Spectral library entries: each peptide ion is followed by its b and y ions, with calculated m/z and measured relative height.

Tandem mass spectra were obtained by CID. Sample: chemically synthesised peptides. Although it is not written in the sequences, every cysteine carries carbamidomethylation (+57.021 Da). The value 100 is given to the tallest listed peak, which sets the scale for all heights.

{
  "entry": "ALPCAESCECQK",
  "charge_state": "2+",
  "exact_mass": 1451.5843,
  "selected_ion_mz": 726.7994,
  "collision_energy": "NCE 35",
  "mz": [275.17, 282.18, 406.16, 435.20, 442.21, 506.20, 513.25, 564.24, 586.21, 634.74, 642.29, 691.28, 811.31, 889.35, 940.35, 1011.39, 1018.40, 1171.42, 1178.43, 1268.47, 1306.49],
  "intensity": [1, 1, 1, 1, 1, 1, 1, 1, 1, 100, 1, 1, 3, 1, 2, 1, 1, 1, 1, 3, 1],
  "annotation": ["y2", "b3", "y6++", "y3", "b4", "y8++", "b5", "y4", "y9++", "y10++", "b6", "y11++", "y6", "b8", "y7", "y8", "b9", "y9", "b10", "y10", "b11"]
}

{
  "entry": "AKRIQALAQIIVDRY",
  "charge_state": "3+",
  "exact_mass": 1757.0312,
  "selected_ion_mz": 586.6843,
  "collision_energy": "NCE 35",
  "mz": [182.08, 200.14, 227.11, 235.17, 276.64, 299.20, 333.18, 334.71, 338.18, 356.24, 389.73, 391.26, 426.77, 453.21, 469.32, 489.27, 490.80, 547.35, 552.28, 581.33, 597.38, 603.89, 645.36, 653.42, 665.36, 668.42, 710.94, 778.45, 779.96, 781.50, 788.99, 852.54, 906.50, 977.54, 980.60, 1090.63, 1093.68, 1161.66, 1206.77],
  "intensity": [6, 3, 2, 1, 1, 1, 2, 2, 8, 3, 4, 10, 16, 18, 7, 5, 47, 88, 58, 3, 8, 19, 3, 9, 100, 10, 8, 39, 21, 19, 39, 15, 14, 6, 7, 1, 2, 1, 1],
  "annotation": ["y1", "b2", "y3++", "b4++", "y4++", "b5++", "y5++", "b6++", "y2", "b3", "y6++", "b7++", "b8++", "y3", "b4", "y8++", "b9++", "b10++", "y4", "y10++", "b5", "b11++", "y11++", "b12++", "y5", "b6", "b13++", "y6", "y13++", "b7", "b14++", "b8", "y7", "y8", "b9", "y9", "b10", "y10", "b11"]
}

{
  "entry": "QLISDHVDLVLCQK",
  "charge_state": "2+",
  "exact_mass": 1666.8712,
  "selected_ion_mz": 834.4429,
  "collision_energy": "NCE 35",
  "mz": [242.15, 275.17, 355.23, 397.21, 435.20, 438.24, 442.27, 548.29, 556.30, 557.29, 613.81, 617.35, 647.35, 657.33, 694.35, 697.36, 713.87, 760.44, 761.39, 770.41, 793.42, 875.47, 908.45, 974.53, 1021.53, 1111.59, 1120.60, 1226.62, 1233.68, 1313.65, 1393.71, 1426.74, 1521.77, 1539.82],
  "intensity": [3, 11, 21, 1, 52, 4, 1, 100, 37, 12, 12, 6, 37, 30, 14, 14, 77, 97, 35, 45, 27, 89, 22, 54, 22, 83, 58, 19, 53, 61, 12, 25, 12, 6],
  "annotation": ["b2", "y2", "b3", "b7++", "y3", "y7++", "b4", "y4", "y9++", "b5", "y10++", "b11++", "y5", "y11++", "b6", "b12++", "y12++", "y6", "b13++", "y13++", "b7", "y7", "b8", "y8", "b9", "y9", "b10", "y10", "b11", "y11", "b12", "y12", "b13", "y13"]
}

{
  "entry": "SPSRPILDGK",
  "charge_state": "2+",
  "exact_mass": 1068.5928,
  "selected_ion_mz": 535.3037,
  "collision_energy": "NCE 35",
  "mz": [185.09, 204.13, 263.14, 272.12, 273.17, 319.16, 321.69, 376.23, 399.75, 428.23, 432.25, 433.74, 443.26, 462.25, 491.79, 545.33, 638.36, 642.38, 751.45, 798.48, 866.47, 885.52, 923.49, 982.57],
  "intensity": [1, 29, 1, 1, 1, 6, 1, 1, 1, 6, 5, 1, 2, 1, 6, 1, 9, 7, 15, 1, 100, 3, 10, 1],
  "annotation": ["b2", "y2", "b5++", "b3", "y5++", "y3", "y6++", "b7++", "y7++", "b4", "y4", "b8++", "y8++", "b9++", "y9++", "y5", "b6", "y6", "b7", "y7", "b8", "y8", "b9", "y9"]
}

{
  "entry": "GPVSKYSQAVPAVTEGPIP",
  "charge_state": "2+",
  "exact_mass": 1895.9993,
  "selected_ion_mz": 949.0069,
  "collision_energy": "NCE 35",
  "mz": [326.21, 341.18, 383.23, 469.28, 512.27, 593.32, 613.32, 632.34, 642.85, 693.37, 712.39, 719.37, 757.90, 783.42, 786.41, 822.44, 834.93, 847.43, 871.97, 880.48, 891.48, 918.47, 920.50, 979.55, 1017.54, 1050.58, 1114.59, 1178.64, 1185.63, 1265.67, 1284.69, 1385.74, 1428.74, 1514.78, 1556.83, 1571.81, 1643.86, 1668.86, 1742.93, 1781.94],
  "intensity": [1, 1, 2, 1, 1, 1, 6, 2, 1, 1, 2, 2, 2, 1, 1, 2, 2, 6, 1, 77, 36, 10, 1, 7, 100, 4, 1, 1, 3, 1, 14, 3, 1, 5, 1, 2, 1, 1, 1, 1],
  "annotation": ["y3", "b4", "y4", "b5", "y5", "b12++", "y6", "b6", "b13++", "b14++", "y7", "b7", "b15++", "y8", "b16++", "y16++", "b17++", "b8", "y17++", "y9", "b18++", "b9", "y18++", "y10", "b10", "y11", "b11", "y12", "b12", "y13", "b13", "b14", "y14", "b15", "y15", "b16", "y16", "b17", "y17", "b18"]
}

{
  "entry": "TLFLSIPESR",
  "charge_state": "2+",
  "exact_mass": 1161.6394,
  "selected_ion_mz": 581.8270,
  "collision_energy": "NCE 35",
  "mz": [175.12, 215.14, 262.15, 301.17, 362.21, 391.19, 401.23, 475.29, 488.25, 531.30, 562.32, 601.33, 675.41, 688.36, 772.46, 801.45, 901.50, 948.51, 988.53, 1061.60],
  "intensity": [1, 14, 3, 1, 25, 1, 1, 50, 100, 1, 13, 25, 25, 60, 1, 28, 2, 46, 1, 1],
  "annotation": ["y1", "b2", "y2", "y5++", "b3", "y3", "y7++", "b4", "y4", "y9++", "b5", "y5", "b6", "y6", "b7", "y7", "b8", "y8", "b9", "y9"]
}

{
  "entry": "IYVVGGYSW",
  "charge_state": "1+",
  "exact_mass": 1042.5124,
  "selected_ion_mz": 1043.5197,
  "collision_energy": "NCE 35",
  "mz": [292.13, 376.22, 455.19, 475.29, 512.21, 532.31, 569.24, 589.33, 668.30, 752.40, 767.37, 839.43, 930.44],
  "intensity": [1, 5, 2, 5, 4, 8, 21, 18, 55, 100, 27, 46, 2],
  "annotation": ["y2", "b3", "y3", "b4", "y4", "b5", "y5", "b6", "y6", "b7", "y7", "b8", "y8"]
}

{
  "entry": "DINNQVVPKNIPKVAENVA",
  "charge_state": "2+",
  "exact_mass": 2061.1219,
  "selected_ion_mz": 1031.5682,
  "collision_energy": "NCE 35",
  "mz": [343.16, 432.21, 457.20, 503.25, 561.80, 585.26, 602.31, 618.34, 640.37, 684.33, 689.91, 730.41, 739.44, 780.45, 783.40, 803.47, 815.97, 827.46, 860.49, 880.45, 880.49, 917.51, 937.51, 940.55, 974.05, 987.04, 1054.59, 1122.59, 1182.68, 1235.67, 1279.74, 1332.73, 1378.81, 1460.82, 1477.87, 1559.89, 1605.93, 1630.93, 1719.98, 1759.97],
  "intensity": [1, 1, 4, 1, 1, 9, 2, 2, 2, 14, 1, 3, 7, 6, 22, 3, 3, 35, 4, 6, 6, 9, 24, 6, 16, 55, 5, 5, 2, 39, 100, 2, 25, 6, 7, 6, 1, 4, 1, 1],
  "annotation": ["b3", "y4", "b4", "y5", "b10++", "b5", "y6", "b11++", "y12++", "b6", "y13++", "y7", "y14++", "b14++", "b7", "y15++", "b15++", "y8", "y16++", "b8", "b16++", "y17++", "b17++", "y9", "y18++", "b18++", "y10", "b10", "y11", "b11", "y12", "b12", "y13", "b13", "y14", "b14", "y15", "b15", "y16", "b16"]
}